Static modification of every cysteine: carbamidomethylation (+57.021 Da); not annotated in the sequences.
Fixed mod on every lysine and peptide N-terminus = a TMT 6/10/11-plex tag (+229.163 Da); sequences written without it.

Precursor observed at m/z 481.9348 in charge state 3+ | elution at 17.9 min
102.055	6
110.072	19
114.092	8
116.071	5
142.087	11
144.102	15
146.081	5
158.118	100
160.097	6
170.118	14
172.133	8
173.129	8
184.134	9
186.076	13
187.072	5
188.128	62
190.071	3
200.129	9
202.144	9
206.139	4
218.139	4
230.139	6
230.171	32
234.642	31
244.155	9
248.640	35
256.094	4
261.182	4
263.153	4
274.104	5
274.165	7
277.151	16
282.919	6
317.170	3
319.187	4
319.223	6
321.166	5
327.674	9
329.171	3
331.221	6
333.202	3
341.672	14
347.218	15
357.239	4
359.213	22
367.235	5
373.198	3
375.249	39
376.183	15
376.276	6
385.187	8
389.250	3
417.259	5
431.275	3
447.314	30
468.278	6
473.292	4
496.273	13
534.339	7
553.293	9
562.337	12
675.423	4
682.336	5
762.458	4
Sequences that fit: {"EHGESLDKA": "99%"}
Modifications: only the fixed ones | Elemental formula: C56[13C]8H104N14[15N]2O21 | Theoretical neutral mass: 1442.7771 Da | Precursor error: +3.8 ppm | Explained intensity: 35% | Backbone bonds with an ion: 7 of 8 | Source protein: Titin (Ttn, A2ASS6) | Protein positions: 23686-23694 | Species: Mus musculus
Fragment assignments:
102.055 Imm-E
110.072 Imm-H
230.171 intact tag
248.640 b2^2
256.094 int GES-H2O
274.104 int GES
277.151 b3^2
331.221 a1
341.672 b4^2
359.213 b1
376.183 b5-H2O^2
385.187 b5^2
447.314 y2
468.278 a2
496.273 b2
553.293 b3
562.337 y3
675.423 y4
682.336 b4
762.458 y5

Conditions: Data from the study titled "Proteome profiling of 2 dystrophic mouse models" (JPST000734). Sample species: Mus musculus. The sample: strain: C57BL/6 background; material: tibialis anterior muscle; health: mixed: healthy and Duchenne muscular dystrophy models; time: 80 weeks of age; multiplexed genotypes: wild type, mdx, mdx52 (3 mice each); fraction: IEF fraction 53. Digestion enzyme: trypsin. How were the spectra acquired? On Q Exactive, using HCD.